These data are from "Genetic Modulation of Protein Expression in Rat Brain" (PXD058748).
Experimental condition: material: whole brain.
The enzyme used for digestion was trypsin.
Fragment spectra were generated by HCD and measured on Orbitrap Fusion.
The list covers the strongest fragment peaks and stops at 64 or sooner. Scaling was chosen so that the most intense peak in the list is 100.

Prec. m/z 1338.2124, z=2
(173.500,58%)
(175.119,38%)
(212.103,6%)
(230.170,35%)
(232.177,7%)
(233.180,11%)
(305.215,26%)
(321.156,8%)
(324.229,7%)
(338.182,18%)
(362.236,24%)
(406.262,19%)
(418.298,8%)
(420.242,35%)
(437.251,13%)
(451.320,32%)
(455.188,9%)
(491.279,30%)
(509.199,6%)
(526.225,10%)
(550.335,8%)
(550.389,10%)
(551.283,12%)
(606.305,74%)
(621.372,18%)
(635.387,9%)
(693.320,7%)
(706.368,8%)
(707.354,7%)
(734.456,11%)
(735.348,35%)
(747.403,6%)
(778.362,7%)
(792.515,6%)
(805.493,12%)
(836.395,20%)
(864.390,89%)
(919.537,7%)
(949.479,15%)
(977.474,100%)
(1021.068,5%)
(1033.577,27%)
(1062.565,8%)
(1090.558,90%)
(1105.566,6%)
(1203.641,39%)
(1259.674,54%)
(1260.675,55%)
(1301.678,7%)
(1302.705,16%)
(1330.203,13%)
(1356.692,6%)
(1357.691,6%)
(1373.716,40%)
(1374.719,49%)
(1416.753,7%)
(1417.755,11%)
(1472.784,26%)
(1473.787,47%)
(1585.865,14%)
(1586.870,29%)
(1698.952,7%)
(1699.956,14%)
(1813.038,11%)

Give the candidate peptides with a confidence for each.
[TMTpro]-GEDEELLIVNPENNALALVYR 0.99

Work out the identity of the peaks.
{"175.119": "y1", "212.103": "int(NP)", "305.215": "cleaved tag", "321.156": "y2-NH3", "338.182": "y2", "362.236": "b1", "437.251": "y3", "455.188": "int(NPEN)", "491.279": "b2", "526.225": "int(PENNA)", "550.335": "y4", "606.305": "b3", "621.372": "y5", "707.354": "a4", "734.456": "y6", "735.348": "b4", "805.493": "y7", "836.395": "a5", "864.390": "b5", "919.537": "y8", "949.479": "a6", "977.474": "b6", "1033.577": "y9", "1062.565": "a7", "1090.558": "b7", "1203.641": "b8", "1259.674": "y11", "1260.675": "y11 13C", "1302.705": "b9", "1356.692": "y12-NH3", "1357.691": "y12-NH3 13C", "1373.716": "y12", "1374.719": "y12 13C", "1416.753": "b10", "1417.755": "b10 13C", "1472.784": "y13", "1585.865": "y14", "1698.952": "y15", "1699.956": "y15 13C"}

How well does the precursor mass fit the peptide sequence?
m/z (calc) = 1338.2142; error = -1.3 ppm.

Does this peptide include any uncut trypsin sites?
No.

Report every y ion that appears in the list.
y1, y2, y3, y4, y5, y6, y7, y8, y9, y11, y12, y13, y14 and y15.

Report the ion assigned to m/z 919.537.
The peak at m/z 919.537 belongs to y8, i.e. the last 8 residues (NALALVYR), charge 1+.